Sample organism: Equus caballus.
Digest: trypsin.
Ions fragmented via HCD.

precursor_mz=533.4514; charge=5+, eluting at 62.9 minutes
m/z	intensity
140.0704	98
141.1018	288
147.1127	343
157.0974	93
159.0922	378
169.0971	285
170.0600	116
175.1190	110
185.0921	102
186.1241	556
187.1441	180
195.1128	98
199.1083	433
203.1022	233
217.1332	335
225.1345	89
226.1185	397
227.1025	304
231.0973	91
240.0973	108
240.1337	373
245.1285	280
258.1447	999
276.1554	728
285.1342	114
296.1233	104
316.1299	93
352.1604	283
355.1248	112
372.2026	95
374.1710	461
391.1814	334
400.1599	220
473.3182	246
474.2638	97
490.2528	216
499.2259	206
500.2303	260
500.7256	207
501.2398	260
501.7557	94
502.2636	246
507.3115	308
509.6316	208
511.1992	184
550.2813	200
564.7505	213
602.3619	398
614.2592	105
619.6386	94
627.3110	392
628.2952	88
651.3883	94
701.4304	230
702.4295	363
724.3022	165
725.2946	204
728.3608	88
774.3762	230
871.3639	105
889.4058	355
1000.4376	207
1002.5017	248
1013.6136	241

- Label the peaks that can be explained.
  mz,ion
147.1127,y1
159.0922,imm(W)
169.0971,b2-NH3
185.0921,internal TT-H2O
186.1241,b2
199.1083,internal EP-CO
203.1022,internal TT
217.1332,internal PF-CO
227.1025,internal EP
231.0973,internal TE
245.1285,internal PF
258.1447,y2-H2O
276.1554,y2
285.1342,internal FH
316.1299,internal WE
352.1604,internal HVD
372.2026,b3
374.1710,internal PFE
391.1814,y3
400.1599,internal DFH
490.2528,y4
499.2259,internal DFHV
500.2303,y8-H2O^2+
500.7256,y8-NH3^2+
501.2398,b4
501.7557,b8^2+
502.2636,internal EKPF
550.2813,b9^2+
564.7505,y9-H2O^2+
627.3110,y5
774.3762,y6
889.4058,y7
1000.4376,y8-NH3
1002.5017,b8

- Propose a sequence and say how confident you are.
  GKWEKPFEPESTTEQDFHVDEK (confidence 0.99)